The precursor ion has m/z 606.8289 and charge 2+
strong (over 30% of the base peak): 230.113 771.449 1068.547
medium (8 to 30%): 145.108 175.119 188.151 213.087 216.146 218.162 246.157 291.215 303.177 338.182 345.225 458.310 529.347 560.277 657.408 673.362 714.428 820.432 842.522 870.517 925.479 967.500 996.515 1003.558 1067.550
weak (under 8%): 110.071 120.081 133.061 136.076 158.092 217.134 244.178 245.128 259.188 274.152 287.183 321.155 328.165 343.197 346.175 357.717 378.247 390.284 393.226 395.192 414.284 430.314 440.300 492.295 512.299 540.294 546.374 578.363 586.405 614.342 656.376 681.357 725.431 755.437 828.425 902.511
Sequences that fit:
- [iTRAQ4plex]-TFFLGAEQR 99%
Modified residues: an iTRAQ 4-plex tag on the N-terminus | Molecular formula: C53[13C]3H85N14[15N]O15 | Matched intensity: 19% | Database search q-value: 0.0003 | Protein's organism: Mus musculus
Matched peaks: {"Imm-F": 120.08, "intact tag": 145.11, "y1-NH3": 158.09, "y1": 175.12, "a1": 218.16, "b1": 246.16, "y2": 303.18, "b2": 393.23, "a3": 512.30, "b3": 540.29, "y5": 560.28, "y6": 673.36, "y7": 820.43, "y8": 967.50}

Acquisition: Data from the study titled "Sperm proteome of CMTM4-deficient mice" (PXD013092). Source species: Mus musculus. Sample details: material: sperm; itraq mix: Cmtm4 knockout and wild type. Proteins were proteolysed with trypsin. Acquisition was done on Q Exactive.